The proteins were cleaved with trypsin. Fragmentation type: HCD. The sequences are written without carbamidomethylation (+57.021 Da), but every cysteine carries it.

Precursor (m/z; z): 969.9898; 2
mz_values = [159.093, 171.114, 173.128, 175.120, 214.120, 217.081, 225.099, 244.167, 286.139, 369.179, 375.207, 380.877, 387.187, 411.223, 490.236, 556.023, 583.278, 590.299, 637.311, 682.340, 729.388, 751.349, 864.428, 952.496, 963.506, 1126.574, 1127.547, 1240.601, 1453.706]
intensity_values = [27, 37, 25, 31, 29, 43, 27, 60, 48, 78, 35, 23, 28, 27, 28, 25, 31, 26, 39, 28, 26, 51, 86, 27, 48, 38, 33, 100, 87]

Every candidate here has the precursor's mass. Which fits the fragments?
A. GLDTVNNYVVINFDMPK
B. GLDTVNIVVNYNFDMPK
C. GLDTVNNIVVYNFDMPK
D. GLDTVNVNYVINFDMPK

Candidate D.

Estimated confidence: confident, 99%
Ion assignments: b2+ 171.114; internal VN 214.120; internal DT 217.081; y2+ 244.167; b3+ 286.139; b4-H2O+ 369.179; y3+ 375.207; b4+ 387.187; y4+ 490.236; b6-NH3+ 583.278; y5+ 637.311; b7-NH3+ 682.340; y6+ 751.349; y7+ 864.428; y8+ 963.506; y9+ 1126.574; y10+ 1240.601; y12+ 1453.706